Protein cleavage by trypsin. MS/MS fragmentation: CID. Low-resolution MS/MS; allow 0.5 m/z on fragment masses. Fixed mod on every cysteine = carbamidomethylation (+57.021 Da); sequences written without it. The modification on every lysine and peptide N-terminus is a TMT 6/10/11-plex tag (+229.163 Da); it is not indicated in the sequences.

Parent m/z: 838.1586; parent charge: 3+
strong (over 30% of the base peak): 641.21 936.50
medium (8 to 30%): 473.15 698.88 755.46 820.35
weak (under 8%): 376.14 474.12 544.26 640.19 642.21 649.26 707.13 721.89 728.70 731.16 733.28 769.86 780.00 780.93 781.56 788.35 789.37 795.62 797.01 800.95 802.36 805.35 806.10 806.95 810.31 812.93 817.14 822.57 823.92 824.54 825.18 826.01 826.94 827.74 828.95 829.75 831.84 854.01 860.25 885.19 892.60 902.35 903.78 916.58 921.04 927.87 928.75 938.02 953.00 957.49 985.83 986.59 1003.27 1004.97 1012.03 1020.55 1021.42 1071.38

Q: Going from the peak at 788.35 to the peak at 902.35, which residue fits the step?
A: Measured gap 114.00 versus residue mass 114.04: a match to asparagine (N).

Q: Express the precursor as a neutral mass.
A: In daltons, 2511.454, from (m/z − 1.00728) × 3.

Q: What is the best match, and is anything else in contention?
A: AM[Oxidation]AVLEPLQVVITNFPAPK (99%)

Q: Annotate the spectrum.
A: {"473.15": "y2", "641.21": "y4", "788.35": "y5", "902.35": "y6", "1003.27": "y7", "860.25": "b6", "698.88": "b11++", "755.46": "b12++", "936.50": "b15++", "1020.55": "b17++", "854.01": "b14-H2O++", "474.12": "y2 M+1", "642.21": "y4 M+1", "789.37": "y5 M+1"}